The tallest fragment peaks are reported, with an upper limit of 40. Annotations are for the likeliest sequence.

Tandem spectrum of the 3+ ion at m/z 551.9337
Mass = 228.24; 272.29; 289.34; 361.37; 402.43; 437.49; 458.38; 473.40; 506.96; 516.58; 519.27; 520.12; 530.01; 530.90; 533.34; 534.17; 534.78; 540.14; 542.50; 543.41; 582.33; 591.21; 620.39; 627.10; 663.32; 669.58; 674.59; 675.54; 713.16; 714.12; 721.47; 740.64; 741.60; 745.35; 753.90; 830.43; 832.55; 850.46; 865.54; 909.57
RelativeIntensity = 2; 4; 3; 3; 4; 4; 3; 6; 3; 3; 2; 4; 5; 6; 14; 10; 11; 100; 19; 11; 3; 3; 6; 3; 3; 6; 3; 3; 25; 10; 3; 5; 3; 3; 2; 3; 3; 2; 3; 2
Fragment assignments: 289.34 [y2 +NR], 402.43 [y3 +L], 473.40 [y4 +A], 620.39 [y5 +M[Oxidation]], 721.47 [y6 +T], 909.57 [y8 +ST], 745.35 [b7], 832.55 [b8 +S], 627.10 [b12++]
Match: SSGDRELSTTM[Oxidation]ALNR 90%
PTMs: oxidation on M11; Formula: C64H112N22O27S; Precursor error: +0.3 ppm; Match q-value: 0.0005; Residues the ladder does not order: S1-L7, N14-R15

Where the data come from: The study's record names Bathymodiolus thermophilus and Bathymodiolus azoricus. Digestion: trypsin. Fragment m/z values are accurate only to about 0.5.